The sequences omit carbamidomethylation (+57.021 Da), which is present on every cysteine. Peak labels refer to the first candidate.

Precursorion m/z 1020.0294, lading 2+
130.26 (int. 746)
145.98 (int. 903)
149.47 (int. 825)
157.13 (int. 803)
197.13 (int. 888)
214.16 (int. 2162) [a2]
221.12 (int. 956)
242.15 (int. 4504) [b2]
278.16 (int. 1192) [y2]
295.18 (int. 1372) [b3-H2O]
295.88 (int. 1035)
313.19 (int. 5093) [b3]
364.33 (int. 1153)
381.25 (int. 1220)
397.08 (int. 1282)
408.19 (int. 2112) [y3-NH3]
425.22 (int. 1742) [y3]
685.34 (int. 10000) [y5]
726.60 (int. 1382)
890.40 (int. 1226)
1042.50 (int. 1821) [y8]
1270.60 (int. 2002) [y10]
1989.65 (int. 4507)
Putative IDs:
#1 QLALETIDLNKDPYFMK	probable
Calculated monoisotopic mass: 2038.0445 Da; Mass error: -0.1 ppm; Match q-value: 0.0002; Residues the ladder does not order: Q1-L2, L4-I7, D8-L9, N10-D12, P13-Y14, M16-K17

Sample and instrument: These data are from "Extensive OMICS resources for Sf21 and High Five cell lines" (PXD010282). Species listed for the study: Spodoptera frugiperda and Trichoplusia ni. Recorded for this sample: strain: High Five; material: cells; extract: tryptic peptides, high pH reversed-phase prefractionated; method: MaxQuant Andromeda peak list, HCD FTMS. Cleavage enzyme: trypsin. Fragments with a clear isotope pattern were recalculated as singly charged ions.